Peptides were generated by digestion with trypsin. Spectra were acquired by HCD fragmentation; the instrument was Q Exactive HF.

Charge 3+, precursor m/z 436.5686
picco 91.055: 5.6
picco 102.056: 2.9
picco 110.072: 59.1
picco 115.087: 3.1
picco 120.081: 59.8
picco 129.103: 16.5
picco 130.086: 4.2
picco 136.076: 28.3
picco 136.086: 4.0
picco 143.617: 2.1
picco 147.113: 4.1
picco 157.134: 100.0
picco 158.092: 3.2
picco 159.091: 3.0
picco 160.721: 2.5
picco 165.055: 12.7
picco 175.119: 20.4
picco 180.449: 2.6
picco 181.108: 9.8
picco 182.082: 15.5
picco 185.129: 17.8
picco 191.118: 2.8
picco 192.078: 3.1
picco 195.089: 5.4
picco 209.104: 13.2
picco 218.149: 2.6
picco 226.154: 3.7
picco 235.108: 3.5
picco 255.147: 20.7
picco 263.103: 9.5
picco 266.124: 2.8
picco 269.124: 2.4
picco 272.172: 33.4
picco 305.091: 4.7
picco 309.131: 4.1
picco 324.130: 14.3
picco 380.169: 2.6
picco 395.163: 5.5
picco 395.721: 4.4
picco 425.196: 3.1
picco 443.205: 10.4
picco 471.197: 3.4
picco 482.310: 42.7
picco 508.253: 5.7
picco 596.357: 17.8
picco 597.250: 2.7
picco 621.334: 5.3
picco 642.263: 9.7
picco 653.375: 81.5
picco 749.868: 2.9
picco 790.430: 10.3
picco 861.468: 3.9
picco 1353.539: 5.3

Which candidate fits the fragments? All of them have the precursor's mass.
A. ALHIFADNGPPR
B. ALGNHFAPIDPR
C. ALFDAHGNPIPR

(C)

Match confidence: 0.99
Identified fragments:
110.072,immonium H
120.081,immonium F
157.134,a2
158.092,y1-NH3
175.119,y1
181.108,int(AH-CO)
185.129,b2
195.089,int(HG)
209.104,int(AH)
235.108,int(FD-CO)
255.147,y2-NH3
263.103,int(FD)
266.124,int(AHG)
269.124,int(GNP)
272.172,y2
309.131,int(HGN)
324.130,int(DAH)
380.169,int(AHGN)
395.721,y7(2+)
471.197,int(FDAH)
482.310,y4
596.357,y5
653.375,y6
790.430,y7
861.468,y8